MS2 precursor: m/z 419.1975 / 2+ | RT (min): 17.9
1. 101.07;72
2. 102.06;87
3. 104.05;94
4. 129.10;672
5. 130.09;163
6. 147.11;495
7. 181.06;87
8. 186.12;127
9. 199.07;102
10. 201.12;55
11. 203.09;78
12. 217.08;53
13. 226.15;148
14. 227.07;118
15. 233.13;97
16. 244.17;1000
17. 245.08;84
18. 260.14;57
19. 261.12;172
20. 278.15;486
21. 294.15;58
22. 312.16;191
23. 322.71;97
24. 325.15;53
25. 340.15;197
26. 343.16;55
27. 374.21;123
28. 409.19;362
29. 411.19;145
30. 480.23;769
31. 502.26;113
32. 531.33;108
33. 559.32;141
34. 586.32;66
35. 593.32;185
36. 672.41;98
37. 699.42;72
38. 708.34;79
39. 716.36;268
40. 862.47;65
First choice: EDIAMMK
Estimated confidence: very strong, 99%
Mods: none | Formula: C34H60N8O12S2 | Theoretical neutral mass: 836.3772 Da | Error: +3.9 ppm | Share of listed intensity explained: 57% | Bonds covered: 6 of 6 | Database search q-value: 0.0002 | Protein: Carboxyl-terminal protease (Amuc_1631, B2UM07) | Protein positions: 624-630 | Species: Akkermansia muciniphila
Annotation: y4 at 480.23, y1-H2O at 129.10, y1 at 147.11, y2 at 278.15, y3 at 409.19, b3-H2O at 340.15, y5 at 593.32, y2-NH3 at 261.12, y1-NH3 at 130.09, b4-H2O at 411.19, b2-H2O at 227.07, imm M at 104.05, a1 at 102.06, b2 at 245.08, y6 at 708.34, AM internal at 203.09, y2-H2O at 260.14, a2 at 217.08
Probable second peptide in the scan: IGKPYIQVDPK [z=3] - y2 at 244.17, b5 at 559.32, y5 at 586.32, b6 at 672.41, y7 at 862.47

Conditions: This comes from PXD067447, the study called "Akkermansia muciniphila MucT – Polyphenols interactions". Sample source (organism): Akkermansia muciniphila ATCC BAA-835. Sample details: strain: MucT (ATCC BAA-835); material: cells; medium: basal medium; treatment: vehicle control; time: 12 h. Peptides were generated by digestion with trypsin. Instrument: Orbitrap Exploris 480, HCD.